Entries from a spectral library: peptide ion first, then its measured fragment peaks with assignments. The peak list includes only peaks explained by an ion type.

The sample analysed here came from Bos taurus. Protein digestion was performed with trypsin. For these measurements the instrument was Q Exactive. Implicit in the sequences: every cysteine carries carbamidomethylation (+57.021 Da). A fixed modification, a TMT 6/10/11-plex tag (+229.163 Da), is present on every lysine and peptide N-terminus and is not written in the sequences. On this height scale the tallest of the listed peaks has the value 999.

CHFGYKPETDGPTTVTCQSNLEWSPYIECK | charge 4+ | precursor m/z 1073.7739
101.071 66 immonium Q
133.043 89 immonium C(cam)
136.075 131 immonium Y
159.092 267 immonium W
230.170 374 whole tag
233.128 206 PY-CO internal
261.123 180 PY internal
262.085 82 TC internal
289.096 75 CQ internal
330.144 72 SPY-H2O internal
348.155 76 SPY internal
376.274 214 y1
390.200 96 b1
519.777 317 y6++
527.259 130 b2
536.305 391 y2
626.338 251 b6++
665.348 482 y3
674.328 75 b3
739.388 93 b8++
778.432 288 y4
847.423 528 b10++
875.750 62 b19+++
875.932 97 b11++
876.430 154 b11++ isotope
913.764 59 b20+++
941.492 112 y5
951.467 207 b21+++
974.988 110 b13++
1016.495 216 b14-H2O++
1025.505 148 b14++
1038.548 999 y6
1066.042 81 b15-H2O++
1066.544 139 b15-H2O++ isotope
1116.563 111 b16-H2O++
1125.577 611 y7
1205.577 59 b17++
1251.683 75 b6
1311.658 255 y8
1440.691 139 y9
1491.205 72 b22++
1693.836 94 b10
How sure: secure, 99%

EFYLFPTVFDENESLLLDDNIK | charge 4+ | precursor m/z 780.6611
102.055 58 immonium E
120.081 999 immonium F
136.076 360 immonium Y
171.113 85 PT-CO internal
173.129 30 TV-CO internal
181.097 199 PT-H2O internal
183.112 34 TV-H2O internal
199.108 76 PT internal
199.181 56 LL-CO internal
201.124 61 TV internal
216.099 28 EN-CO internal
226.082 45 EN-H2O internal
227.175 40 LL internal
229.118 35 LD internal
230.170 227 whole tag
244.092 70 EN internal
245.077 41 DE internal
263.102 39 FD internal
359.212 80 b1
376.276 670 y1
392.146 37 FDE internal
488.163 27 DENE internal
489.359 157 y2
506.280 151 b2
603.403 152 y3
641.350 50 a3
669.344 428 b3
701.402 33 y4-NH3
718.429 125 y4
782.428 618 b4
816.432 64 y12++
833.456 296 y5
901.505 58 a5
929.498 498 b5
946.539 184 y6
1059.622 101 y7
1109.578 48 b7-H2O
1127.587 38 b7
1259.741 28 y9
How sure: secure, 99%